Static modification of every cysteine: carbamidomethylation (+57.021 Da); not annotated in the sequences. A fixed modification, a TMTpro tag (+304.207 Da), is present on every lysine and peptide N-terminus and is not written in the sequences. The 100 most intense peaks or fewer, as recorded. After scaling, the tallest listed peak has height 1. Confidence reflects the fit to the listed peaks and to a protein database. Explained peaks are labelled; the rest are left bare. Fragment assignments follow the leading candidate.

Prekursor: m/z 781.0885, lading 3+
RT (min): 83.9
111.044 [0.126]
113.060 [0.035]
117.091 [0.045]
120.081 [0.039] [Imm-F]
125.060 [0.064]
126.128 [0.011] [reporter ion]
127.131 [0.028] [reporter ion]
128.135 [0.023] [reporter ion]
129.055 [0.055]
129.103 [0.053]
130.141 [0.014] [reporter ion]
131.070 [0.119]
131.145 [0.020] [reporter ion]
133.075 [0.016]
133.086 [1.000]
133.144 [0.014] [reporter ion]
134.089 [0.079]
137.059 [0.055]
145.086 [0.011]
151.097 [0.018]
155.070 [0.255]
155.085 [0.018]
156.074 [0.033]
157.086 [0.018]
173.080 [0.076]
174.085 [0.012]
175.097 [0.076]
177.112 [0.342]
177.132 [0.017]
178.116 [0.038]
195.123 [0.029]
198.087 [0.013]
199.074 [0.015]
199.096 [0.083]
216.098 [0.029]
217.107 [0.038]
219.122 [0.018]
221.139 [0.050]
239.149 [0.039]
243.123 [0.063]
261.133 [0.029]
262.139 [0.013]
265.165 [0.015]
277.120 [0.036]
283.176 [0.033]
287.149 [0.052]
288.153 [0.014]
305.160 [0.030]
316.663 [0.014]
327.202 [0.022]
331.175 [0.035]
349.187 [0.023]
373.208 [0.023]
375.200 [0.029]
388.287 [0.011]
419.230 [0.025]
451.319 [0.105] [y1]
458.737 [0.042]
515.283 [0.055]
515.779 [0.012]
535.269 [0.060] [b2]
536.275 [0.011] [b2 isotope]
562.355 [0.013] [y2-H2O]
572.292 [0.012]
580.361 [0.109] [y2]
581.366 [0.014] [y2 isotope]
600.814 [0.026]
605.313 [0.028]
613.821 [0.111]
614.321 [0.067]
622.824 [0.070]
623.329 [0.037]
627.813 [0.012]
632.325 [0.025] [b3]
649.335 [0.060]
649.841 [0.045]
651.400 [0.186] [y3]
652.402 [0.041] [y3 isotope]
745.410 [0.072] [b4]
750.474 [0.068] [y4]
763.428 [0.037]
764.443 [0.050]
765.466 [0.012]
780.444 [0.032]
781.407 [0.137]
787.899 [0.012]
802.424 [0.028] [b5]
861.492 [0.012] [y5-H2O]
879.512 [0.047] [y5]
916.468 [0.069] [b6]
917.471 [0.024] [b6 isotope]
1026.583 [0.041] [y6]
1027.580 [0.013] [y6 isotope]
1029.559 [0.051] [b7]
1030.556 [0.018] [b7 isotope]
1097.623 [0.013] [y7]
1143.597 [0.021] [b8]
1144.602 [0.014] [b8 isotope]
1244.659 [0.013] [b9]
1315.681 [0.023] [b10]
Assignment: DDPIGNLNTAFEVAEK
Assignment confidence: 99%
Modified residues: only the fixed ones
Share of listed intensity explained: 23%
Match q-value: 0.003
Precursor neutral mass: 2340.244 Da
Order taken from the database: D1-D2

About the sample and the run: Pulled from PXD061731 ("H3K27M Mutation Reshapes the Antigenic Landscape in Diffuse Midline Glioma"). The sample originates from Homo sapiens. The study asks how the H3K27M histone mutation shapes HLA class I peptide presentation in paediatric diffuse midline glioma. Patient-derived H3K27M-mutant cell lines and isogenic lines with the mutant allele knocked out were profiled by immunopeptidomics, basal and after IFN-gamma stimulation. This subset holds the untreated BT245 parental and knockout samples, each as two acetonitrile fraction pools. The sample: strain: BT245; material: cells; genotype: H3K27M mutant (parental); health: diffuse midline glioma, H3K27-altered; treatment: untreated; medium: tumour stem medium; extract: HLA class I immunoprecipitation (W6/32). The protease used was trypsin. MS/MS on Orbitrap Exploris 480, fragmentation by HCD.